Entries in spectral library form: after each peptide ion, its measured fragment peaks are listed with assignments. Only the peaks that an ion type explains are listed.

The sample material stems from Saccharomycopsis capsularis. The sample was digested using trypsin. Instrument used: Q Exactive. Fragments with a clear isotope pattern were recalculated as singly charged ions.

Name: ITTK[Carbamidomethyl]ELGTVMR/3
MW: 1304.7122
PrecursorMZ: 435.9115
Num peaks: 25
112.087 103 immonium R-17
143.118 101 internal-LG-28
158.091 107 y1-17
171.112 161 internal-LG
173.128 238 internal-TV-28
175.119 756 y1
187.143 547 a2
197.127 127 b2-18
201.123 437 internal-TV
215.139 326 b2
242.149 190 b4-18^2
289.132 96 y2-17
306.158 344 y2
405.226 257 y3
506.272 234 y4
517.257 122 internal-TTK[Carbamidomethyl]E
545.285 108 y5-18
563.294 865 y5
658.361 159 y6-18
676.377 862 y6
787.403 294 y7-18
805.417 999 y7
990.537 494 y8
1091.574 326 y9
1192.623 359 y10
Estimated probability: 90%